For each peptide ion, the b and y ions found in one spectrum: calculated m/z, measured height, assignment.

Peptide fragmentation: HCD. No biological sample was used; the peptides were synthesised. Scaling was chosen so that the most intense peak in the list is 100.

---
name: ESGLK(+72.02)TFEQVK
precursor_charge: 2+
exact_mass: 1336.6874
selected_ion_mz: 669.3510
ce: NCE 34
MZ: [147.1128, 217.0819, 246.1812, 274.1034, 374.2398, 476.2609, 503.2824, 650.3508, 751.3985, 951.5146, 1064.5986, 1121.6201]
abundance: [27.5, 4.4, 13.7, 14.0, 16.3, 13.7, 20.8, 32.8, 100.0, 61.6, 5.1, 13.7]
ion: ["y1", "b2", "y2", "b3", "y3", "y7^2", "y4", "y5", "y6", "y7", "y8", "y9"]

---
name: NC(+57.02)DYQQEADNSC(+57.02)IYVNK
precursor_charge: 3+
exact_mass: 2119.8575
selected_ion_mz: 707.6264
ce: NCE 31
MZ: [147.1128, 261.1557, 262.1474, 275.0808, 360.2242, 390.1078, 398.7047, 442.2207, 523.2875, 553.1711, 636.3715, 681.2297, 796.4022, 809.2883, 883.4342, 938.3309, 997.4772, 1003.9146, 1112.5040, 1124.3949, 1183.5413, 1238.4379, 1312.5837]
abundance: [43.9, 100.0, 7.4, 77.0, 45.4, 77.9, 3.6, 3.7, 76.3, 39.7, 20.7, 33.3, 22.6, 32.5, 24.2, 26.0, 25.8, 3.1, 19.3, 0.9, 19.0, 2.9, 3.5]
ion: ["y1", "y2", "y4^2", "b2", "y3", "b3", "y6^2", "y7^2", "y4", "b4", "y5", "b5", "y6", "b6", "y7", "b7", "y8", "y16^2", "y9", "b9", "y10", "b10", "y11"]

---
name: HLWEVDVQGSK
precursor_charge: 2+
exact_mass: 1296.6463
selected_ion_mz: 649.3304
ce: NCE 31
MZ: [147.1128, 234.1448, 251.1503, 291.1663, 317.1638, 419.2249, 431.2193, 437.2296, 440.2216, 504.2509, 518.2933, 532.7616, 566.2722, 665.3406, 732.3887, 780.3675, 861.4312, 879.4359, 1007.4945, 1047.5105, 1064.5160, 1160.5946]
abundance: [30.2, 12.6, 100.0, 16.1, 3.3, 10.7, 2.8, 8.5, 1.8, 0.6, 14.1, 4.2, 7.8, 6.0, 2.2, 7.0, 10.4, 4.1, 1.4, 26.2, 5.9, 2.3]
ion: ["y1", "y2", "b2", "y3", "y6^2", "y4", "y8^2", "b3", "b7^2", "b8^2", "y5", "b9^2", "b4", "b5", "y7", "b6", "y8", "b7", "b8", "y9", "b9", "y10"]

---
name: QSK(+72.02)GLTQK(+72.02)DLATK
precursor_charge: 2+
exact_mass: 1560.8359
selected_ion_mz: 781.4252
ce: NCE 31
MZ: [147.1128, 216.0979, 248.1605, 319.1976, 408.2165, 416.2140, 432.2816, 438.2453, 473.2354, 488.7691, 545.3112, 547.3086, 565.7880, 573.8219, 586.3195, 622.3301, 657.8486, 673.8799, 687.3672, 747.4247, 875.4833, 976.5309, 1015.5419, 1089.6150, 1130.5688, 1146.6365, 1243.6528, 1346.7526, 1433.7845]
abundance: [31.8, 17.2, 63.6, 47.6, 0.2, 20.6, 34.3, 1.1, 6.3, 3.2, 1.0, 32.9, 2.4, 0.5, 3.7, 0.3, 0.4, 16.1, 3.4, 33.4, 24.7, 100.0, 1.7, 23.4, 0.6, 79.9, 0.4, 17.6, 2.7]
ion: ["y1", "b2", "y2", "y3", "b7^2", "b3", "y4", "y7^2", "b4", "y8^2", "y9^2", "y5", "b9^2", "y10^2", "b5", "b10^2", "b11^2", "y11^2", "b6", "y6", "y7", "y8", "b8", "y9", "b9", "y10", "b10", "y11", "y12"]

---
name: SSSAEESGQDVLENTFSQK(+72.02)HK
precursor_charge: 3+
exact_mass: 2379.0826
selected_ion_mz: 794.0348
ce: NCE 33
MZ: [147.1128, 175.0713, 262.1034, 284.1717, 333.1405, 423.7271, 484.2878, 531.2723, 591.2256, 595.7936, 612.3464, 652.3357, 699.3784, 701.8699, 759.3834, 846.4468, 851.9234, 895.4394, 947.4945, 959.9607, 978.3647, 1024.4819, 1060.0005, 1061.5375, 1103.5166, 1190.5801, 1303.6641, 1402.7325, 1517.7594]
abundance: [18.0, 28.4, 12.2, 30.1, 6.0, 3.9, 23.2, 8.7, 5.4, 8.8, 11.7, 18.1, 47.6, 8.2, 13.2, 43.1, 16.0, 37.7, 40.7, 14.6, 7.4, 17.1, 5.7, 80.5, 6.7, 100.0, 98.1, 17.6, 23.1]
ion: ["y1", "b2", "b3", "y2", "b4", "y6^2", "y3", "y8^2", "b6", "y9^2", "y4", "y10^2", "y5", "y11^2", "y12^2", "y6", "y14^2", "y15^2", "y7", "y16^2", "b10", "y17^2", "y18^2", "y8", "y19^2", "y9", "y10", "y11", "y12"]

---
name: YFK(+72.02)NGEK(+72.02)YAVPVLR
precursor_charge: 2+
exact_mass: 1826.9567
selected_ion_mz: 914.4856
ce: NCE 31
MZ: [175.1190, 288.2030, 311.1390, 387.2714, 409.2502, 484.3242, 509.3082, 511.2551, 583.3926, 625.2980, 654.4297, 682.3195, 721.3535, 759.4197, 811.3621, 817.4930, 1011.4782, 1017.6091, 1146.6517, 1203.6732, 1317.7162, 1344.6471, 1517.8323, 1653.8523]
abundance: [40.2, 6.6, 10.1, 3.2, 0.5, 100.0, 1.1, 17.2, 8.9, 2.4, 18.2, 6.0, 3.8, 4.8, 3.5, 20.3, 1.5, 19.9, 9.6, 21.9, 18.9, 1.9, 8.1, 0.3]
ion: ["y1", "y2", "b2", "y3", "y7^2", "y4", "y8^2", "b3", "y5", "b4", "y6", "b5", "b11^2", "y12^2", "b6", "y7", "b7", "y8", "y9", "y10", "y11", "b10", "y12", "b13"]

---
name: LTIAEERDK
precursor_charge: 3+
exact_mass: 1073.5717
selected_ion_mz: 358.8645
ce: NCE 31
MZ: [147.1128, 209.6241, 215.1390, 262.1397, 274.1454, 328.2231, 338.6667, 374.1852, 418.2408, 430.7273, 464.7404, 481.2511, 528.3028, 547.2834, 676.3260, 747.3632, 860.4472]
abundance: [32.2, 1.5, 41.1, 6.6, 3.2, 0.1, 5.3, 45.2, 4.6, 50.2, 0.5, 37.4, 0.7, 21.9, 38.3, 100.0, 1.8]
ion: ["y1", "y3^2", "b2", "y2", "y4^2", "b3", "y5^2", "y6^2", "y3", "y7^2", "b8^2", "y8^2", "b5", "y4", "y5", "y6", "y7"]

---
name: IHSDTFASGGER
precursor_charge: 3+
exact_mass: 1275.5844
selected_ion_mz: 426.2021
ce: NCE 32
MZ: [175.1190, 181.0951, 251.1503, 253.1219, 304.1616, 338.1823, 361.1830, 418.2045, 453.2092, 487.2223, 505.2365, 554.2569, 576.2736, 582.2574, 701.3253, 723.3420, 772.3624]
abundance: [39.9, 2.9, 77.1, 20.1, 9.2, 10.5, 20.8, 72.3, 9.0, 6.4, 100.0, 39.3, 34.5, 1.5, 35.2, 1.4, 12.6]
ion: ["y1", "y3^2", "b2", "y5^2", "y2", "b3", "y3", "y4", "b4", "b10^2", "y5", "b5", "y6", "y11^2", "b6", "y7", "b7"]

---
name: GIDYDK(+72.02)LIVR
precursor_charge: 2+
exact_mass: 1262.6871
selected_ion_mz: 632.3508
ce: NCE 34
MZ: [171.1128, 175.1190, 274.1874, 286.1397, 439.2187, 500.3555, 700.4716, 815.4985, 978.5618, 1093.5887]
abundance: [64.8, 100.0, 9.7, 13.7, 7.7, 11.2, 9.7, 14.1, 10.3, 29.4]
ion: ["b2", "y1", "y2", "b3", "b7^2", "y4", "y5", "y6", "y7", "y8"]

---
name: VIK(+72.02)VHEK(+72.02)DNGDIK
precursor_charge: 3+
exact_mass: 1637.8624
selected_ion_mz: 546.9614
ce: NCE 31
MZ: [147.1128, 213.1598, 260.1969, 325.2052, 375.2238, 413.2758, 431.2193, 432.2453, 512.3442, 546.2882, 564.2700, 613.8042, 649.4032, 661.3151, 690.3437, 713.8622, 770.4043, 861.4312, 978.5618, 990.4738, 1093.5887, 1127.5327, 1226.6012, 1264.6532, 1379.6802, 1426.7173]
abundance: [41.7, 16.3, 62.3, 1.0, 3.5, 7.1, 1.3, 2.9, 0.4, 11.4, 34.9, 21.4, 1.3, 5.1, 0.6, 100.0, 35.2, 8.2, 1.2, 11.4, 0.1, 11.5, 2.7, 0.1, 1.7, 0.3]
ion: ["y1", "b2", "y2", "b5^2", "y3", "b3", "y7^2", "y4", "b4", "y5", "y9^2", "y10^2", "b5", "y6", "b11^2", "y11^2", "y12^2", "y7", "b7", "y8", "b8", "y9", "y10", "b10", "b11", "y11"]

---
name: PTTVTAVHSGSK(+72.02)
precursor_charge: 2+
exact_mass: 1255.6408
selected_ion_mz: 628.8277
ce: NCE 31
MZ: [110.0706, 199.1077, 219.1339, 300.1554, 306.1660, 363.1874, 399.2238, 447.7376, 450.2195, 476.2484, 500.2715, 529.7775, 571.3086, 587.2784, 670.3770, 686.3468, 757.3839, 807.4359, 858.4316, 894.4680, 951.4894, 957.5000, 1038.5215, 1058.5476, 1159.5953]
abundance: [34.2, 72.2, 22.8, 30.8, 9.7, 9.7, 12.8, 3.6, 11.7, 2.3, 6.6, 2.0, 6.0, 59.8, 2.0, 26.7, 31.6, 2.4, 100.0, 1.2, 1.1, 35.5, 5.7, 69.6, 40.8]
ion: ["Imm-H", "b2", "y1", "b3", "y2", "y3", "b4", "b9^2", "y4", "b10^2", "b5", "y10^2", "b6", "y5", "b7", "y6", "y7", "b8", "y8", "b9", "b10", "y9", "b11", "y10", "y11"]

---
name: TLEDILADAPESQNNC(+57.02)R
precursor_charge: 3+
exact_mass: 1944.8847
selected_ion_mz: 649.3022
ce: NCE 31
MZ: [175.1190, 215.1390, 335.1496, 344.1816, 449.1925, 454.1880, 459.2086, 502.7144, 538.2329, 563.2355, 572.2926, 685.3767, 691.2940, 756.4138, 778.3260, 871.4407, 907.3687, 942.4778, 1004.4214, 1039.5306, 1075.4585, 1190.4855, 1261.5226]
abundance: [100.0, 43.0, 23.3, 30.8, 6.8, 5.0, 22.8, 68.8, 12.0, 26.7, 33.1, 8.6, 28.9, 19.2, 75.1, 5.8, 53.7, 11.6, 78.3, 1.1, 19.0, 6.4, 2.4]
ion: ["y1", "b2", "y2", "b3", "y3", "y7^2", "b4", "y8^2", "y9^2", "y4", "b5", "b6", "y5", "b7", "y6", "b8", "y7", "b9", "y8", "b10", "y9", "y10", "y11"]